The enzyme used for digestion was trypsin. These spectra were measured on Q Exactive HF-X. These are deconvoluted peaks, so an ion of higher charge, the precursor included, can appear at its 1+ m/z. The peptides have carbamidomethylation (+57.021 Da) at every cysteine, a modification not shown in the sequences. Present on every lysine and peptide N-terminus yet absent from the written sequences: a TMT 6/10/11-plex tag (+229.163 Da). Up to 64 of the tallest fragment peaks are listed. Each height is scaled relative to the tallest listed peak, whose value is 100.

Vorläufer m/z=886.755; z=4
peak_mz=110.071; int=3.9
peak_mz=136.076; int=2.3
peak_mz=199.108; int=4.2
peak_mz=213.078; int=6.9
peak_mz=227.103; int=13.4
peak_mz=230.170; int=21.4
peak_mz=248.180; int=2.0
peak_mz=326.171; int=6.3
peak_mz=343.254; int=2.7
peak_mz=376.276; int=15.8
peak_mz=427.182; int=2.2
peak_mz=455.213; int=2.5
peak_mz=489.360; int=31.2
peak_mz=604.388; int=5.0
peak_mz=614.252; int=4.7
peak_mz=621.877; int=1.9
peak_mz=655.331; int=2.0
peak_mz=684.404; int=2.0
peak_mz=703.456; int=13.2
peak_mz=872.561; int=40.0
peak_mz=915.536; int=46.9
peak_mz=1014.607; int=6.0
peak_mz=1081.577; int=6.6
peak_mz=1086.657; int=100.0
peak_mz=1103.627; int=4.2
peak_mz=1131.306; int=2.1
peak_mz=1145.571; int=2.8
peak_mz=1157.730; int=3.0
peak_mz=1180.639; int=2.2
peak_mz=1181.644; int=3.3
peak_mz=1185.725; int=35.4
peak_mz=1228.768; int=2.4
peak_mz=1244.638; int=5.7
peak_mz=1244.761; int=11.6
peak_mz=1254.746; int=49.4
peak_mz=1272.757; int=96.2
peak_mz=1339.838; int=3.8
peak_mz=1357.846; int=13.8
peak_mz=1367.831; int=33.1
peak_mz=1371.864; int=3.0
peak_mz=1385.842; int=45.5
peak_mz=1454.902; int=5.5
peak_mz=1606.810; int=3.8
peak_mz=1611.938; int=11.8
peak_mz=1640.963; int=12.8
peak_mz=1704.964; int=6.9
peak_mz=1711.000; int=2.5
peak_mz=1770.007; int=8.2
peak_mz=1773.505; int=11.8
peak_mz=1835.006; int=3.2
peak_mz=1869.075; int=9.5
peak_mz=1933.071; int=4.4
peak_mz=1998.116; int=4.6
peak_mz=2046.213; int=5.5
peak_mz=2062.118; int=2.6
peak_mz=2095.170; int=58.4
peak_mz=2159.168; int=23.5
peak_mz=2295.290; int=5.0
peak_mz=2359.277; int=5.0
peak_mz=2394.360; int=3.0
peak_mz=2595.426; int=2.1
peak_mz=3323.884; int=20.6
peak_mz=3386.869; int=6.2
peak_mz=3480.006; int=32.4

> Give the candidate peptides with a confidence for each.
LKGDVDVSLPEVEGEM[Oxidation]KVPDVDIK, 99%

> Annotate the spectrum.
int. PE-CO 199.108
int. PE 227.103
intact tag 230.170
int. PEV 326.171
b1 343.254
y1 376.276
int. PDVD 427.182
int. PEVE 455.213
y2 489.360
y3 604.388
y4 703.456
b4 872.561
y6 915.536
y7 1014.607
b6 1086.657
a7 1157.730
b7 1185.725
a8 1244.761
b8-H2O 1254.746
b8 1272.757
a9 1357.846
b9-H2O 1367.831
y8 1371.864
b9 1385.842
y9-CH4SO 1454.902
b11 1611.938
y11-CH4SO 1640.963
y11 1704.964
b12 1711.000
y12-CH4SO 1770.007
y13-CH4SO 1869.075
y13 1933.071
y14-CH4SO 1998.116
y14 2062.118
y15-CH4SO 2095.170
y15 2159.168
y17-CH4SO 2295.290
y17 2359.277
y18-CH4SO 2394.360

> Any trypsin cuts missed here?
The peptide has 2, after K2 and K17.

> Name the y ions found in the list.
y1, y2, y3, y4, y6, y7, y8, y11, y13, y14, y15 and y17.